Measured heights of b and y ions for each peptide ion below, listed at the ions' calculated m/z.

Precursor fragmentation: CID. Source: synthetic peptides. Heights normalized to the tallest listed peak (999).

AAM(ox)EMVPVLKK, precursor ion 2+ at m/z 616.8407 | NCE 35
275.208 38 y2
290.117 17 b3
342.244 6 y6++
388.292 50 y3
419.159 33 b4
472.286 21 y8++
487.360 34 y4
545.804 395 y9++
550.200 102 b5
581.322 106 y10++
584.413 999 y5
649.268 100 b6
683.481 146 y6
746.321 14 b7
814.522 120 y7
845.390 35 b8
943.565 128 y8
958.474 75 b9
1086.569 29 b10
1090.600 16 y9
1161.637 1 y10

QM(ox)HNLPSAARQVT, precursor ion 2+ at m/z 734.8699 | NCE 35
276.101 14 b2
323.188 1 y6++
347.193 22 y3
369.174 3 b6++
413.160 13 b3
415.230 5 y8++
448.208 3 b8++
503.294 79 y4
527.203 15 b4
561.777 11 b10++
574.331 62 y5
597.323 471 y11++
625.807 40 b11++
640.287 109 b5
645.368 40 y6
675.341 300 b12++
824.372 7 b7
829.453 999 y8
895.409 12 b8
942.537 151 y9
966.446 19 b9
1056.580 117 y10
1122.547 12 b10
1193.639 112 y11
1349.674 1 b12

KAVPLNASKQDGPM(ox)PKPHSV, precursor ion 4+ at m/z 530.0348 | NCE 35
200.139 17 b2
205.118 60 y2
220.119 2 y4++
222.131 4 y6+++
255.176 7 b5++
284.166 8 y5++
299.208 77 b3
303.493 4 y8+++
303.855 4 b9+++
312.197 13 b6++
322.501 2 y9+++
332.692 33 y6++
342.177 10 y3
347.716 18 b7++
360.843 5 y10+++
396.261 32 b4
403.529 15 y11+++
406.210 54 y7++
439.230 52 y4
454.737 44 y8++
455.279 44 b9++
475.238 56 y13+++
483.247 466 y9++
485.254 164 b14+++
498.917 90 y14+++
517.605 97 b15+++
536.931 16 y15+++
540.761 23 y10++
560.303 9 b16+++
567.325 13 y5
574.626 41 y16+++
576.822 399 b11++
592.654 19 b17+++
605.333 200 b12++
606.977 999 y17+++
623.388 45 b6
638.340 428 b18+++
640.000 365 y18+++
653.859 61 b13++
663.679 268 y19+++
664.378 518 y6
667.351 125 b19+++
668.838 66 y12++
694.425 41 b7
712.354 63 y13++
727.377 33 b14++
747.872 40 y14++
775.903 13 b15++
781.457 30 b8
804.894 73 y15++
811.413 39 y7
839.951 6 b16++
861.436 34 y16++
888.477 4 b17++
908.466 4 y8
909.552 65 b9
909.962 65 y17++
957.007 1 b18++
959.496 2 y18++
965.487 7 y9
1000.523 1 b19++
1037.610 1 b10
1080.514 1 y10
1152.637 2 b11
1208.573 2 y11
1209.659 2 b12
1336.668 1 y12

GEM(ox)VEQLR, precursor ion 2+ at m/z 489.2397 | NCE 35
175.119 101 y1
187.071 54 b2
288.203 161 y2
322.690 1 y5++
334.107 195 b3
396.208 999 y6++
416.262 198 y3
433.175 148 b4
460.729 16 y7++
545.304 392 y4
562.218 109 b5
644.373 406 y5
690.276 83 b6
791.408 209 y6
803.360 159 b7
920.451 1 y7